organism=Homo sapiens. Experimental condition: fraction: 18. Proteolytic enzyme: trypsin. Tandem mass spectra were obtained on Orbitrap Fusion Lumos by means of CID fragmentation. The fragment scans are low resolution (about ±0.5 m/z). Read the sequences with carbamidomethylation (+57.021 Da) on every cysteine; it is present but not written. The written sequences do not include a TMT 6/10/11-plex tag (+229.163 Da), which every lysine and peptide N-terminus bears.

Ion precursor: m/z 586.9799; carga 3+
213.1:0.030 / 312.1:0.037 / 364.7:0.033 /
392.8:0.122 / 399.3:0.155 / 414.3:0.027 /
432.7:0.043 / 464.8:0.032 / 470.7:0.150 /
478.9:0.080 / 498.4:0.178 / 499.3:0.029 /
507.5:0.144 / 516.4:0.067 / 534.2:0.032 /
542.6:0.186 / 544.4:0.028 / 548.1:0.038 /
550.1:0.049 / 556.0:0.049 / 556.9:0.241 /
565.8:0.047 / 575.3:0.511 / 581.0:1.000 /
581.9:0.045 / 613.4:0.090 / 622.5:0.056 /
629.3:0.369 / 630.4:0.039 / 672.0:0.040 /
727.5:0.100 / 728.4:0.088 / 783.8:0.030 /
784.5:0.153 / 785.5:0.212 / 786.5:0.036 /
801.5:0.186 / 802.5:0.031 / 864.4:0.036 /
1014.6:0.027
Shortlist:
1. LAQANGW[Trp->Kynurenin]GVMVSHR	highly likely
PTMs: oxidation to kynurenine on W7
Mass error: -1.1 ppm
Cleavages seen: 11 of 13
Taxon: Homo sapiens
Fragment assignments: [(312.1, "y2"), (399.3, "y3"), (498.4, "y4"), (629.3, "y5"), (728.4, "y6"), (785.5, "y7"), (414.3, "b2"), (542.6, "b3"), (613.4, "b4"), (727.5, "b5"), (784.5, "b6"), (516.4, "b8 2+"), (478.9, "b7-H2O 2+"), (507.5, "b8-H2O 2+"), (556.9, "b9-H2O 2+"), (622.5, "b10-H2O 2+"), (672.0, "b11-H2O 2+"), (581.0, "p-H2O 3+"), (499.3, "y4 isotope"), (630.4, "y5 isotope"), (786.5, "y7 isotope")]